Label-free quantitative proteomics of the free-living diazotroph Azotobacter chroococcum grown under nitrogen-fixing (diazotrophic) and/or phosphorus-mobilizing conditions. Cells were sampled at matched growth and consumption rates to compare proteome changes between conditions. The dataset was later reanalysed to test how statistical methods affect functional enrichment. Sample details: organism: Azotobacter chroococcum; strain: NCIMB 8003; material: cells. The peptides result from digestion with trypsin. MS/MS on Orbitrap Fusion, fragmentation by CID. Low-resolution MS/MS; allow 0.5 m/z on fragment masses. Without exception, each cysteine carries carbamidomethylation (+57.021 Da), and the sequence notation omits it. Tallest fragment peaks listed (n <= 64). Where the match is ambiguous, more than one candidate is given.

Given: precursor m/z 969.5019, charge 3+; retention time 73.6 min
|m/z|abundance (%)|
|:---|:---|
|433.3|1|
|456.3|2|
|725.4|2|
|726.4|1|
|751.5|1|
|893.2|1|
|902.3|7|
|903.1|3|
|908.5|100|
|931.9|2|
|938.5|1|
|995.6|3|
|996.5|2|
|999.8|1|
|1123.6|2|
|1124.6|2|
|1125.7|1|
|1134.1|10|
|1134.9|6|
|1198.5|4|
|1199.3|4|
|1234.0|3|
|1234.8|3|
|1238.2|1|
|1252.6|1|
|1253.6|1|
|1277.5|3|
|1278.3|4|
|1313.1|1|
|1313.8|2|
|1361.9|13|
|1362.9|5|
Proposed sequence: NAPASAEPVVSVFKSAVEGAGNVYESAQK - probable
Molecular formula: C127H200N34O44
Monoisotopic mass: 2905.4458 Da
Explained intensity: 18%
Backbone bonds with an ion: 7 of 28
Residues whose order the peaks leave open: N1-A4, P8-E18, G19-A20, G21-V23, Y24-K29
Ions assigned: 725.4 [y6] | 726.4 [y6 M+1] | 995.6 [y9] | 996.5 [y9 M+1] | 1123.6 [y11] | 1124.6 [y11 M+1] | 1134.1 [y22^2] | 1198.5 [y23^2] | 1234.0 [y24^2] | 1234.8 [y12-18] | 1277.5 [y25^2]